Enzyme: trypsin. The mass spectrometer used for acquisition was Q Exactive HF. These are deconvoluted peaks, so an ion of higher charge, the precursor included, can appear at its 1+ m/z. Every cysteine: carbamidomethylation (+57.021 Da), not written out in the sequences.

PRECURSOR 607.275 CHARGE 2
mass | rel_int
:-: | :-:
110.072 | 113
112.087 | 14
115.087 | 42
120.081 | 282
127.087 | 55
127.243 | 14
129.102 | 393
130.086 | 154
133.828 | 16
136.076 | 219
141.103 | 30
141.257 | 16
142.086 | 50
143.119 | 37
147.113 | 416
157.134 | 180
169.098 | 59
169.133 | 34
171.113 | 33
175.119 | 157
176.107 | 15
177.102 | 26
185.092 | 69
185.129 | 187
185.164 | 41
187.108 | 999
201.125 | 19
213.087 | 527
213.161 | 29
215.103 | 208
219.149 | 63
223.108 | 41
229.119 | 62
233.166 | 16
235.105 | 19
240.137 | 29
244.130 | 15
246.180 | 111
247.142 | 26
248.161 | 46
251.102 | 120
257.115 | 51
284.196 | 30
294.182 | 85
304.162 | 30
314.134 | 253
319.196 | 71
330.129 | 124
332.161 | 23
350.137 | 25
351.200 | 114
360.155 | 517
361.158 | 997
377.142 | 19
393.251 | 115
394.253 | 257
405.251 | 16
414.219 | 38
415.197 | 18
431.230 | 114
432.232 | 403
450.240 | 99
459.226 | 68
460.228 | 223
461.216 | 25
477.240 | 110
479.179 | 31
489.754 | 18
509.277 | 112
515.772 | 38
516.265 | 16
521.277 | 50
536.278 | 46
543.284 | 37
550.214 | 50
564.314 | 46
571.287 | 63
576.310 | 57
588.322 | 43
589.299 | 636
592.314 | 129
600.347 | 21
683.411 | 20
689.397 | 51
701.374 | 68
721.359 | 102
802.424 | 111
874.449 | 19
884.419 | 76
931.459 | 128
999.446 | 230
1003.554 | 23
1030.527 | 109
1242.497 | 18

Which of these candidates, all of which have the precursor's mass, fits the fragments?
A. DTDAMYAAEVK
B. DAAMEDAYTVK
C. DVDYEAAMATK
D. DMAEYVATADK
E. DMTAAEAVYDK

C: DVDYEAAMATK.

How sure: 0.99
Peaks accounted for:
y1 147.113
y2 248.161
y3 319.196
y4 450.240
y5 521.277
y6 592.314
y7 721.359
y8 884.419
y9 999.446
b2 215.103
b3 330.129
y1-H2O 129.102
y1-NH3 130.086
y4-H2O 432.232
a2 187.108
internal-DYEA 479.179
imm(Y) 136.076